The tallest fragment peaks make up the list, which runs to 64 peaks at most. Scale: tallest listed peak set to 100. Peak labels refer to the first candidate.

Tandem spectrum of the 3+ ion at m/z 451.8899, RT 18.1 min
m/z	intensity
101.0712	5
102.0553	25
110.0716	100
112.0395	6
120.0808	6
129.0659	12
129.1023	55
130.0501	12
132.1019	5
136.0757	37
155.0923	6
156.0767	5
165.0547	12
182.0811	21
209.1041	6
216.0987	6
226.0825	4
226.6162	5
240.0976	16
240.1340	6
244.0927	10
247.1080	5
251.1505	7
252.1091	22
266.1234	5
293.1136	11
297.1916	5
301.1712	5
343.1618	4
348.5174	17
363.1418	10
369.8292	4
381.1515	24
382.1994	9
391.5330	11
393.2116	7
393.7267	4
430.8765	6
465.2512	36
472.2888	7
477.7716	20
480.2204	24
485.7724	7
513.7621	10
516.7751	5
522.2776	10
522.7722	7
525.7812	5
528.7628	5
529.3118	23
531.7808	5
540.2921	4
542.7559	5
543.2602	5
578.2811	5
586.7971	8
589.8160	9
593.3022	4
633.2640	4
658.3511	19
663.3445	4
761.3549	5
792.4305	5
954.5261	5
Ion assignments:
ion	m/z
y1+ +Y	182.0811
y5+	633.2640
y6+ +K	761.3549
b2+ +HN	252.1091
b3+ +E	381.1515
b4+ +V	480.2204
b5+ +L	593.3022
b7+ +KA	792.4305
b8++ +H	465.2512
b9++ +N	522.2776
b10++ +E	586.7971
y2-H2O+	293.1136
y9-NH3++	543.2602
b3-H2O+	363.1418
b9-NH3++	513.7621
b10-NH3++	578.2811
int. AH	209.1041
int. NE-CO	216.0987
int. NE-H2O	226.0825
int. NE	244.0927
int. NEV	343.1618
imm E	102.0553
imm H	110.0716
imm Y	136.0757
Sequences that fit:
* HNEVLKAHNEY - confident, 99%
PTMs: none; Molecular formula: C59H88N18O19; Calculated monoisotopic mass: 1352.6473 Da; Error: +0.4 ppm; Explained intensity: 52%; Bonds covered: 9 of 10; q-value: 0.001; Organism: Homo sapiens; Precursor neutral mass: 1352.648 Da; Stretches of unproven order: H1-N2

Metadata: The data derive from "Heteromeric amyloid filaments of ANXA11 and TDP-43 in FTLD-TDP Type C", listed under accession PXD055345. Taxon: Homo sapiens. Digestion protease: chymotrypsin. The measurements used Q Exactive Plus as the mass spectrometer and HCD for fragmentation.